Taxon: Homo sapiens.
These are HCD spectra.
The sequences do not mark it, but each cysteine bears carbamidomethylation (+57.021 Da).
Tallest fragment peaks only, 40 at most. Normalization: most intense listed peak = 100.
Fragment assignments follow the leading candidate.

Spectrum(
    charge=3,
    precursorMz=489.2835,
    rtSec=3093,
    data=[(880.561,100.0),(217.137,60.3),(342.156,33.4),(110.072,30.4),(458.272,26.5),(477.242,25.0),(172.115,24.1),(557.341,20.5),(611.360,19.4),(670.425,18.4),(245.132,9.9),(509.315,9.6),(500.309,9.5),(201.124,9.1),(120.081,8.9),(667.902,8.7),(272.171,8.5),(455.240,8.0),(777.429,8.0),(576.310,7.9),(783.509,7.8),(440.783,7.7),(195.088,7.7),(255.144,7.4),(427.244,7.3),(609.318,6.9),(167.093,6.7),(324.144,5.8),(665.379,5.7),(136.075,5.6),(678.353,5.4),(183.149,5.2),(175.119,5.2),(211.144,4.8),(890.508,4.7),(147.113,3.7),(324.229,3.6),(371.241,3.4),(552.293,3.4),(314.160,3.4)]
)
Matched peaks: 175.119 y1 +R, 272.171 y2 +P, 371.241 y3 +V, 458.272 y4 +S, 557.341 y5 +V, 670.425 y6 +L, 783.509 y7 +L, 880.561 y8 +P, 440.783 y8^2, 509.315 y9^2 +H, 611.360 y11^2 +FG, 667.902 y12^2 +L, 245.132 b2 +ML, 255.144 y2-NH3, 500.309 y9-H2O^2, 217.137 a2, 167.093 int GH-CO, 183.149 int PL-CO, 195.088 int GH, 211.144 int PL, 324.229 int PLL, 342.156 int FGH, 455.240 int LFGH, 110.072 immonium H, 120.081 immonium F
Leading candidate: MLFGHPLLVSVPR (prob. 99%)
Calculated mass: 1464.8275 Da
Bond coverage: 11 of 12
Protein match: Ubiquitin carboxyl-terminal hydrolase 11 (USP11, P51784)
Position in protein: 611-623
Organism: Homo sapiens